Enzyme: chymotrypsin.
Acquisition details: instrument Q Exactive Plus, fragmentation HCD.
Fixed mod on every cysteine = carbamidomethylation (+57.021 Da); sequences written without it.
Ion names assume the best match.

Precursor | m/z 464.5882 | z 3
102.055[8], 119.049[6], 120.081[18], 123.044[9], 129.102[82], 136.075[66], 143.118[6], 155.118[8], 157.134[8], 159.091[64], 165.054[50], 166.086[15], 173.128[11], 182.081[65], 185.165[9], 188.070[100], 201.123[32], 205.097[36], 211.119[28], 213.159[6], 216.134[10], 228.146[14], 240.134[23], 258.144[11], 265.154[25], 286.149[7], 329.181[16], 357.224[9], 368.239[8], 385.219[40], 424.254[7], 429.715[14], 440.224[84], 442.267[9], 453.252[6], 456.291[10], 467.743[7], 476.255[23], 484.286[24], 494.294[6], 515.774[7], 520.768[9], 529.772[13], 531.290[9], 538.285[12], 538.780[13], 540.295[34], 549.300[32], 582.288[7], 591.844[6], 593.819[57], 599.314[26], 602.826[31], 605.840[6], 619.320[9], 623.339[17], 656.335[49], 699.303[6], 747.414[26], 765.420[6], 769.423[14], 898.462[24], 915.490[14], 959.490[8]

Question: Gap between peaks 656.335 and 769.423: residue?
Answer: Delta = 113.088; match: leucine or isoleucine (L/I) (residue mass 113.084).

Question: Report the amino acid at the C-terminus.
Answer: Tyrosine (Y)

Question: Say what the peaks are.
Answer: y1 +Y 182.081, y4 +KAI 494.294, y5 +E 623.339, b2 +RE 286.149, b3 +V 385.219, b4 +V 484.286, b5 +D 599.314, b6 +G 656.335, b7 +L 769.423, b8 +E 898.462, b10^2 +KA 549.300, b11^2 +I 605.840, b5-NH3 582.288, b10-H2O^2 540.295, a3 357.224, a4 456.291, int. EKA 329.181, int. LEKA 442.267, imm. E 102.055, imm. Y 136.075

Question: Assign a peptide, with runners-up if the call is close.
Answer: REVVDGLEKAIY - 99%

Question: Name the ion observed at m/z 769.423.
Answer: The peak at m/z 769.423 is b7: the first 7 residues (REVVDGL), charge 1+.

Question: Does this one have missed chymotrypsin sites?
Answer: 1, after L7.

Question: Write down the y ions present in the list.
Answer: y1, y4 and y5.

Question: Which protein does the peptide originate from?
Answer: Catechol O-methyltransferase (COMT, P21964), residues 251 to 262.